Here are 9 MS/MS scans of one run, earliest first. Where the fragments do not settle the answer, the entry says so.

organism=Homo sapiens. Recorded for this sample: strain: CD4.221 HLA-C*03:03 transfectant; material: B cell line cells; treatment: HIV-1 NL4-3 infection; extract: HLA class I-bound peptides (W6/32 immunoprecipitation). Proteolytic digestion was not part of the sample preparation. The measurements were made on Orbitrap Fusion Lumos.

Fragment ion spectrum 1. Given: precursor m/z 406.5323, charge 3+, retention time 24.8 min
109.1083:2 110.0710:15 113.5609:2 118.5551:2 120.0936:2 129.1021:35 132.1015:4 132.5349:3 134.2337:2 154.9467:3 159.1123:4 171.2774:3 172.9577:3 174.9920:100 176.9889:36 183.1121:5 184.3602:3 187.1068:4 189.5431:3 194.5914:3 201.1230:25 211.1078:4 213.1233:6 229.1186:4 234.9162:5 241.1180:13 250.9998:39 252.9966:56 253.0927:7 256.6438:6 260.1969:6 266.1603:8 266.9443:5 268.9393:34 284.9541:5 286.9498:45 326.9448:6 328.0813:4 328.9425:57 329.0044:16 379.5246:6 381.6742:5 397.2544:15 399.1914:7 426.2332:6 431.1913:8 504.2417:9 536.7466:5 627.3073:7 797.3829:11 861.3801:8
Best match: KEVSM[+15.9949]DDHKL
Match confidence: 90%
Not ruled out: none close
Monoisotopic mass: 1216.5758 Da
Precursor mass error: -0.6 ppm
Matched intensity: 14%
Neutral mass: 1216.575 Da
Residues whose order the peaks leave open: K1-V3, S4-M5
Assigned peaks: 132.1015 [y1] | 260.1969 [y2] | 397.2544 [y3] | 256.6438 [y4(2+)] | 627.3073 [y5] | 861.3801 [y7] | 431.1913 [y7(2+)] | 399.1914 [y7-CH4SO(2+)] | 241.1180 [b2-NH3] | 426.2332 [b4-H2O] | 110.0710 [imm(H)]

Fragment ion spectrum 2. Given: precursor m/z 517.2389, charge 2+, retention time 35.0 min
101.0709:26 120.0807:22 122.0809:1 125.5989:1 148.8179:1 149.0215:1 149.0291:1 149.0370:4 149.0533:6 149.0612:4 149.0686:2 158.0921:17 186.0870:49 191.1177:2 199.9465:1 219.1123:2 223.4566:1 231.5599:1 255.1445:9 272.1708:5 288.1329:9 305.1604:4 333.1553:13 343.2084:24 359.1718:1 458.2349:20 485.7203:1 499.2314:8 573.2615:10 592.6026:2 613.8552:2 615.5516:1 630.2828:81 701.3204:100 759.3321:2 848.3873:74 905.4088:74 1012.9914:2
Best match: no reliable match
Neutral mass: 1032.463 Da

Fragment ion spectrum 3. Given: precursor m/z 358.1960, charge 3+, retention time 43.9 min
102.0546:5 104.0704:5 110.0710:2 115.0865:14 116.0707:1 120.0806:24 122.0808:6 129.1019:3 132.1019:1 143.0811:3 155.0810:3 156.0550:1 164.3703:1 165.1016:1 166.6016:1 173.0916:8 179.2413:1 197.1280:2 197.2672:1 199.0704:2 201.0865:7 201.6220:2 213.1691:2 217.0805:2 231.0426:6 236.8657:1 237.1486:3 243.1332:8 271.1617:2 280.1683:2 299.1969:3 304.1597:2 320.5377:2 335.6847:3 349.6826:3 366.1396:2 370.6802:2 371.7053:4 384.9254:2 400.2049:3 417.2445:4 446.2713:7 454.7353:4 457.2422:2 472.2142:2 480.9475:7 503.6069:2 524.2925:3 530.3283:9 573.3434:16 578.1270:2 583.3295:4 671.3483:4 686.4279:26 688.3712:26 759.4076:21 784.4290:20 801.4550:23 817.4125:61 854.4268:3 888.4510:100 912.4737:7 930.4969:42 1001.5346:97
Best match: AAEDRIREL
Match confidence: 99%
Not ruled out: none close
Monoisotopic mass: 1071.5673 Da
Precursor mass error: -1.0 ppm
Matched intensity: 40%
Neutral mass: 1071.566 Da
Residues whose order the peaks leave open: R7-E8
Assigned peaks: 132.1019 [y1] | 417.2445 [y3] | 530.3283 [y4] | 686.4279 [y5] | 801.4550 [y6] | 930.4969 [y7] | 1001.5346 [y8] | 143.0811 [b2] | 243.1332 [y2-H2O] | 784.4290 [y6-NH3] | 457.2422 [y7-NH3(2+)] | 115.0865 [a2] | 472.2142 [int AEDR] | 102.0546 [imm(E)]

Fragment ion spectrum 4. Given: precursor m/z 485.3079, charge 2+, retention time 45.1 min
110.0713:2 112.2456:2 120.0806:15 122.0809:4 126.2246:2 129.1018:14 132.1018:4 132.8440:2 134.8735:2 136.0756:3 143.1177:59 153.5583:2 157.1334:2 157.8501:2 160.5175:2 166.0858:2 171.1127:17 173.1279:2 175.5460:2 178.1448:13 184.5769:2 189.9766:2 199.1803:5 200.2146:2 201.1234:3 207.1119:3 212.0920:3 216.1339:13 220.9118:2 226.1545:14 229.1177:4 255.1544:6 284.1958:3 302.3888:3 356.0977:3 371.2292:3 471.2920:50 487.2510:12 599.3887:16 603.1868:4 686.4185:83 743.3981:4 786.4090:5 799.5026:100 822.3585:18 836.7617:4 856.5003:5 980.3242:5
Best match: GIISKPKNL
Match confidence: 90%
Not ruled out: none close
Monoisotopic mass: 968.6019 Da
Precursor mass error: -0.6 ppm
Matched intensity: 70%
Neutral mass: 968.601 Da
Residues whose order the peaks leave open: G1-I2, P6-N8
Assigned peaks: 132.1018 [y1] | 471.2920 [y4] | 599.3887 [y5] | 686.4185 [y6] | 799.5026 [y7] | 171.1127 [b2] | 284.1958 [b3] | 371.2292 [b4] | 229.1177 [y2-NH3] | 143.1177 [a2] | 173.1279 [int IS-CO] | 201.1234 [int IS] | 216.1339 [int SK] | 226.1545 [int KP]

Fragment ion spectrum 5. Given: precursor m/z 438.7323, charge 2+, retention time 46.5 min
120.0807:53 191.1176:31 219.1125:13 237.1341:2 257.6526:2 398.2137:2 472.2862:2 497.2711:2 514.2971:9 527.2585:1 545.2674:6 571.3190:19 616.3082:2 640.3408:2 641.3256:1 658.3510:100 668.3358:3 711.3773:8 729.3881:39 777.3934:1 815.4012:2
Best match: FASGPREL
Match confidence: 98%
Not ruled out: none close
Monoisotopic mass: 875.4501 Da
Precursor mass error: -0.1 ppm
Matched intensity: 94%
Neutral mass: 875.450 Da
Residues whose order the peaks leave open: P5-L8
Assigned peaks: 514.2971 [y4] | 257.6526 [y4(2+)] | 571.3190 [y5] | 658.3510 [y6] | 729.3881 [y7] | 219.1125 [b2] | 497.2711 [y4-NH3] | 640.3408 [y6-H2O] | 641.3256 [y6-NH3] | 711.3773 [y7-H2O] | 191.1176 [a2] | 398.2137 [int SGPR] | 120.0807 [imm(F)]

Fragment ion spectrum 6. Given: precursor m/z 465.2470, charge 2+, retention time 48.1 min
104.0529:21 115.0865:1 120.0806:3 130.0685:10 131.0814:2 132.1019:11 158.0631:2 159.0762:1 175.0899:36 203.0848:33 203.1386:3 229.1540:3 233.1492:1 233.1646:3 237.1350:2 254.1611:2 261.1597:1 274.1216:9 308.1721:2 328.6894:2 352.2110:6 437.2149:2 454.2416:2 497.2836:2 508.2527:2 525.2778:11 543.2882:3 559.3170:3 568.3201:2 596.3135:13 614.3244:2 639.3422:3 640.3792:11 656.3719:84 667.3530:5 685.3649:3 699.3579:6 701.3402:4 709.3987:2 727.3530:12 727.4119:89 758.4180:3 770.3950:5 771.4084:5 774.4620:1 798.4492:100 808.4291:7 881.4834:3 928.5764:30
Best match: MAAPRAEAL
Match confidence: 95%
Not ruled out: none close
Monoisotopic mass: 928.4800 Da
Precursor mass error: -0.6 ppm
Matched intensity: 75%
Neutral mass: 928.479 Da
Residues whose order the peaks leave open: R5-E7
Assigned peaks: 132.1019 [y1] | 203.1386 [y2] | 559.3170 [y5] | 656.3719 [y6] | 328.6894 [y6(2+)] | 727.4119 [y7] | 798.4492 [y8] | 203.0848 [b2] | 274.1216 [b3] | 727.3530 [b7] | 639.3422 [y6-NH3] | 709.3987 [y7-H2O] | 175.0899 [a2] | 699.3579 [a7] | 254.1611 [int PR] | 454.2416 [int PRAE] | 525.2778 [int PRAEA] | 104.0529 [imm(M)]

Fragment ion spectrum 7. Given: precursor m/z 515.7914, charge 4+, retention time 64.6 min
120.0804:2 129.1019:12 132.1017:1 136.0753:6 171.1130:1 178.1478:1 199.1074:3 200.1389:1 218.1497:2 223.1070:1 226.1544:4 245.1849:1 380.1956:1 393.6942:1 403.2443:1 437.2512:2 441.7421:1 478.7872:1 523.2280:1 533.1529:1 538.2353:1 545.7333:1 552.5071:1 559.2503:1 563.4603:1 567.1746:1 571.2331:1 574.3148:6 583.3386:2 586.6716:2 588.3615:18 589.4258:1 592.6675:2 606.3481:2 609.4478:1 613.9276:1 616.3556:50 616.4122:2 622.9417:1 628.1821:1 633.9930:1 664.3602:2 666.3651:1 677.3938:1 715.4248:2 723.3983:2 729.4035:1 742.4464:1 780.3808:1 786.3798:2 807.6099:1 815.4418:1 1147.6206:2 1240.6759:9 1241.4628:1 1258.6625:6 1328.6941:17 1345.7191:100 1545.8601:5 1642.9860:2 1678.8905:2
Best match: RFVNVVPTFGKKKGPNANS
Match confidence: 90%
Not ruled out: none close
Monoisotopic mass: 2059.1327 Da
Precursor mass error: +1.8 ppm
Matched intensity: 69%
Neutral mass: 2059.136 Da
Residues whose order the peaks leave open: R1-V3, N4-V5, P7-T8, F9-K11, G14-S19
Assigned peaks: 559.2503 [y6] | 815.4418 [y8] | 1147.6206 [y11] | 574.3148 [y11(2+)] | 1345.7191 [y13] | 403.2443 [b3] | 616.3556 [b5] | 715.4248 [b6] | 1328.6941 [y13-NH3] | 664.3602 [y13-H2O(2+)] | 742.4464 [b13-H2O(2+)] | 588.3615 [a5] | 171.1130 [int PT-CO] | 199.1074 [int PT] | 120.0804 [imm(F)]

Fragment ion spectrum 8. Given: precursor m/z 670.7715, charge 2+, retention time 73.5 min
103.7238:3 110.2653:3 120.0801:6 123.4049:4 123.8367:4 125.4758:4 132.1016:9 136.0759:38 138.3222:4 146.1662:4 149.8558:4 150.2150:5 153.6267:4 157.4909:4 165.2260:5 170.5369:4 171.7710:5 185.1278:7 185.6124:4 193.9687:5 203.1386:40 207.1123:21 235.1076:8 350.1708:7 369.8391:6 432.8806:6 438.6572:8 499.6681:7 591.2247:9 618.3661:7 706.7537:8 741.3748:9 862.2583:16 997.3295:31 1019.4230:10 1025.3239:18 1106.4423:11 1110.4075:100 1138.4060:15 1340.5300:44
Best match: unassigned
Neutral mass: 1339.528 Da

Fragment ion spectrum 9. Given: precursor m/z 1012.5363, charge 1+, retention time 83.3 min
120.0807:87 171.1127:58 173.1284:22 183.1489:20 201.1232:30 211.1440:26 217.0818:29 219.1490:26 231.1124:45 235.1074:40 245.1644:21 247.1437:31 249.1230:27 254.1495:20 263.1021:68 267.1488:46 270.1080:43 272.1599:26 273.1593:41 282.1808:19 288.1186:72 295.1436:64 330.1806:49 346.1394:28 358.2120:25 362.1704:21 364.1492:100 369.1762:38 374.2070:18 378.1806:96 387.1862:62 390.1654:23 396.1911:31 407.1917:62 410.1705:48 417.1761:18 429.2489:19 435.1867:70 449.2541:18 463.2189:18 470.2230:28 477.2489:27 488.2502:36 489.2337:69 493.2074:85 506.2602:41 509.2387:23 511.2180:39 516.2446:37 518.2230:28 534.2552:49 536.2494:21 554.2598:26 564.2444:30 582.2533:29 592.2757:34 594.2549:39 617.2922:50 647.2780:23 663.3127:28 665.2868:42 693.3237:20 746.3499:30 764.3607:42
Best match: VATDFFTVL
Match confidence: 90%
Not ruled out: none close
Monoisotopic mass: 1011.5277 Da
Precursor mass error: +1.3 ppm
Matched intensity: 19%
Neutral mass: 1011.529 Da
Residues whose order the peaks leave open: V1-A2, F6-L9
Assigned peaks: 171.1127 [b2] | 272.1599 [b3] | 387.1862 [b4] | 534.2552 [b5] | 369.1762 [b4-H2O] | 516.2446 [b5-H2O] | 663.3127 [b6-H2O] | 764.3607 [b7-H2O] | 506.2602 [a5] | 120.0807 [imm(F)]